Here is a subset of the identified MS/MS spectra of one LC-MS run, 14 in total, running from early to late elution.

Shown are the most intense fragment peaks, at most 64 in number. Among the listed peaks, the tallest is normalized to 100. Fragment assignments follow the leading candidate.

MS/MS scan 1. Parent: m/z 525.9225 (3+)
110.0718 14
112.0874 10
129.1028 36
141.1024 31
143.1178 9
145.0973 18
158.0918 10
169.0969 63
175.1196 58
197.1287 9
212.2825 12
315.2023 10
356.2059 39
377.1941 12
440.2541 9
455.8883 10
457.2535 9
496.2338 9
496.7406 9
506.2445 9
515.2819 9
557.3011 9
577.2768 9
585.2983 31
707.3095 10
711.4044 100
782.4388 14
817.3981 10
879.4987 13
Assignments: 175.1196 is y1, 377.1941 is y3, 506.2445 is y4, 577.2768 is y5, 496.2338 is y8(2+), 585.2983 is b5, 158.0918 is y1-NH3, 557.3011 is a5, 112.0874 is R-NH3 immonium
Candidate sequences:
1. RLEGEEREAEMAR 0.90
Probably mixed in: ATPAPVEAPAK/2 at m/z 526.29, with 315.2023 is y3, 515.2819 is y5, 711.4044 is y7, 782.4388 is y8, 879.4987 is y9

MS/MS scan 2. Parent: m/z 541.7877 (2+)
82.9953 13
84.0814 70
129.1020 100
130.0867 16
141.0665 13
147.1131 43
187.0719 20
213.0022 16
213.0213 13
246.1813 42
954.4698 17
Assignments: 147.1131 is y1, 954.4698 is y8, 129.1020 is y1-H2O, 130.0867 is y1-NH3, 84.0814 is K-NH3 immonium
Candidate sequences:
1. KFNMQLSSK 0.90

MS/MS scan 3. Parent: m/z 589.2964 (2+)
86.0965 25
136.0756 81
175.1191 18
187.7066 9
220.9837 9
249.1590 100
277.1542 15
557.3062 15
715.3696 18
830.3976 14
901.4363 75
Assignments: 175.1191 is y1, 557.3062 is y5, 715.3696 is y7, 830.3976 is y8, 901.4363 is y9, 277.1542 is b2, 249.1590 is a2, 86.0965 is L/I immonium, 136.0756 is Y immonium
Candidate sequences:
1. YIADGTPVADR 0.99

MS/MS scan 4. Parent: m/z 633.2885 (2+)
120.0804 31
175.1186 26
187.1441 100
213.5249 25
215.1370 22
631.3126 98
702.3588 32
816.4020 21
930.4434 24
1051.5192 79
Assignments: 175.1186 is y1, 631.3126 is y7, 702.3588 is y8, 816.4020 is y9, 930.4434 is y10, 120.0804 is F immonium
Candidate sequences:
1. MGFNNAGADAAAR 0.90

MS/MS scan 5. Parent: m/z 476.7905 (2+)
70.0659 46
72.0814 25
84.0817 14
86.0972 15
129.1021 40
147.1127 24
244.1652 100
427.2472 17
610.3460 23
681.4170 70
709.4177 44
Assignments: 147.1127 is y1, 244.1652 is y2, 610.3460 is b5, 709.4177 is b6, 129.1021 is y1-H2O, 681.4170 is a6, 70.0659 is P immonium, 72.0814 is V immonium, 84.0817 is K-NH3 immonium, 86.0972 is L/I immonium
Candidate sequences:
1. RLPGWVPK 0.90

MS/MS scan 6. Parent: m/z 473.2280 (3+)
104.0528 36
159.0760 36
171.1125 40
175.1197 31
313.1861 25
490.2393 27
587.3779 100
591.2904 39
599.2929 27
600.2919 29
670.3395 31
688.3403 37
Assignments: 175.1197 is y1, 490.2393 is y3, 591.2904 is y4, 688.3403 is y5, 599.2929 is b6, 171.1125 is internal-GL, 104.0528 is M immonium
Candidate sequences:
1. GYHGLAMPTWER 0.90

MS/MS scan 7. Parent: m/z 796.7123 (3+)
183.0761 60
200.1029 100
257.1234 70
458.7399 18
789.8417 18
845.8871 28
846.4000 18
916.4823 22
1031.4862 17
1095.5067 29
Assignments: 916.4823 is y7, 458.7399 is y7(2+), 1031.4862 is y8, 845.8871 is y14(2+), 200.1029 is b2, 257.1234 is b3, 183.0761 is b2-NH3
Candidate sequences:
1. AQGIDNVISTDQDDWREQAAR 0.90

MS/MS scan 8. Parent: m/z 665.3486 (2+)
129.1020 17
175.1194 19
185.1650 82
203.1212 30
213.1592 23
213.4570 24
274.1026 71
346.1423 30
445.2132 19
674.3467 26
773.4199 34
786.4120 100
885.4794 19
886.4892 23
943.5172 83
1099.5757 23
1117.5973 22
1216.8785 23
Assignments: 175.1194 is y1, 786.4120 is y8, 885.4794 is y9, 1099.5757 is y11, 346.1423 is b3, 445.2132 is b4, 203.1212 is a2
Candidate sequences:
1. MVDVVPTGLDGAR 0.90

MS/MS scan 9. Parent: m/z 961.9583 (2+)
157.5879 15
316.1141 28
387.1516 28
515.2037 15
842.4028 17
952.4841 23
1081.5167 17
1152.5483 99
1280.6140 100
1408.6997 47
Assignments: 952.4841 is y8, 1081.5167 is y9, 1152.5483 is y10, 1280.6140 is y11, 1408.6997 is y12, 316.1141 is b3, 387.1516 is b4, 515.2037 is b5, 842.4028 is b8
Candidate sequences:
1. ADEAQKQAEAALEEYTR 0.90

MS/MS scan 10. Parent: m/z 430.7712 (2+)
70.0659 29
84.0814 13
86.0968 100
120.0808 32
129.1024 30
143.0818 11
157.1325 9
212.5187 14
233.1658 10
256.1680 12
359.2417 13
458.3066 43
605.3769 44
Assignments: 359.2417 is y3, 458.3066 is y4, 605.3769 is y5, 143.0818 is b2, 256.1680 is b3, 86.0968 is L/I immonium, 120.0808 is F immonium
Candidate sequences:
1. AALFVALR 0.99

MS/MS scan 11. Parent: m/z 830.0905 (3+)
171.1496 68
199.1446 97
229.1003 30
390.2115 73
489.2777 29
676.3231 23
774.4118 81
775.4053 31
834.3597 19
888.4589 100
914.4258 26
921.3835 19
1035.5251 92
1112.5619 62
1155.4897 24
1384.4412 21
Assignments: 390.2115 is y4, 489.2777 is y5, 774.4118 is y8, 888.4589 is y9, 1035.5251 is y10, 199.1446 is b2, 1112.5619 is b11, 171.1496 is a2, 229.1003 is internal-PM
Candidate sequences:
1. VVIGEGEKDNAPMLFNGEVVGTGR 0.90

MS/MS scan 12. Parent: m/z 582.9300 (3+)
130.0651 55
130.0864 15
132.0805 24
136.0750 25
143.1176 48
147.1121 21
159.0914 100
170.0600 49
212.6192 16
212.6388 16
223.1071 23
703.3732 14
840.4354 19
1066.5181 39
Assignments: 147.1121 is y1, 703.3732 is y6, 840.4354 is y7, 1066.5181 is y9, 130.0864 is y1-NH3, 136.0750 is Y immonium, 159.0914 is W immonium
Candidate sequences:
1. WSYEDPEHWAEGIK 0.90

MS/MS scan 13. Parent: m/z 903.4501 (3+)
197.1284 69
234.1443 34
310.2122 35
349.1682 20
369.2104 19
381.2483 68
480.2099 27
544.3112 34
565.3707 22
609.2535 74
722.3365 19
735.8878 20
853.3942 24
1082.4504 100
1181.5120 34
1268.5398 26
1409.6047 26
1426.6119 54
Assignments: 234.1443 is y2, 349.1682 is y3, 480.2099 is y4, 609.2535 is y5, 722.3365 is y6, 1082.4504 is y9, 1181.5120 is y10, 1268.5398 is y11, 1426.6119 is y13, 381.2483 is b4, 565.3707 is b6, 197.1284 is internal-PV, 310.2122 is internal-PVI, 369.2104 is internal-PTVA, 544.3112 is internal-PVIAY
Candidate sequences:
1. IAPVIAYPTVAWGTSVNDMIEMDSK 0.99

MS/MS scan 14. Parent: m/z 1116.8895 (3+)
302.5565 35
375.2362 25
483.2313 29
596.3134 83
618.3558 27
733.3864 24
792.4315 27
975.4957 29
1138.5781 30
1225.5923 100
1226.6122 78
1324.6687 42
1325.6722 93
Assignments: 375.2362 is y3, 618.3558 is y6, 733.3864 is y7, 975.4957 is y9, 1138.5781 is y10, 1225.5923 is y11, 1324.6687 is y12, 483.2313 is b4, 596.3134 is b5, 792.4315 is b7
Candidate sequences:
1. RNPDLPVTENDSTELETIVSYIEDSGVTVR 0.90

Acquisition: Biological source: Microbacterium sp. Sample details: strain: Viu2A. Digestion enzyme: trypsin. Tandem mass spectra were obtained on Q Exactive HF.